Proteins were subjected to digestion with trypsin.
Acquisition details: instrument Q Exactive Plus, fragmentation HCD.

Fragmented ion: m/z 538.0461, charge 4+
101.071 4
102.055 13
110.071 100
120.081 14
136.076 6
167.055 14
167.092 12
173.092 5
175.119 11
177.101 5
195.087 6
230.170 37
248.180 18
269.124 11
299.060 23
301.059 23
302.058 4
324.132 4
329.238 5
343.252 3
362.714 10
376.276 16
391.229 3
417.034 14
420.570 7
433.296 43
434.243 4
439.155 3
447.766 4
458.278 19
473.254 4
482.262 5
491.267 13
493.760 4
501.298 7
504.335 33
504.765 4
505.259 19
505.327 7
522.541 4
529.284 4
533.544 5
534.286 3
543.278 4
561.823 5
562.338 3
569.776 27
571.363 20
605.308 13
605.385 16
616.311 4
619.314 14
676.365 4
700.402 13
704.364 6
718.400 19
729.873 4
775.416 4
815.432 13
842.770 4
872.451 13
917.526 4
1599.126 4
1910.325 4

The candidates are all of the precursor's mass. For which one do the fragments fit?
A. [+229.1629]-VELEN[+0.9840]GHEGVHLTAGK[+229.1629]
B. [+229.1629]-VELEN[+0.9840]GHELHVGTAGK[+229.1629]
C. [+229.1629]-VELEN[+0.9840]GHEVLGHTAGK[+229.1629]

Selected: C, [+229.1629]-VELEN[+0.9840]GHEVLGHTAGK[+229.1629]. How many b and y ions does each candidate match? 12 for A, 12 for B and 14 for C.

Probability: 0.99
Ions assigned: imm E at 102.055, imm H at 110.071, internal GH-CO at 167.092, internal TA at 173.092, internal GH at 195.087, intact tag at 230.170, internal GHE at 324.132, b1 at 329.238, y5-H2O 2+ at 362.714, y1 at 376.276, y6-H2O 2+ at 391.229, y2 at 433.296, internal EN[+0.9840]GH at 439.155, y7-H2O 2+ at 447.766, b2 at 458.278, y3 at 504.335, b7 2+ at 505.259, p-H2O 4+ at 533.544, y9-H2O 2+ at 561.823, b8 2+ at 569.776, b3 at 571.363, y4 at 605.385, b9 2+ at 619.314, b4 at 700.402, b11 2+ at 704.364, b5 at 815.432, b6 at 872.451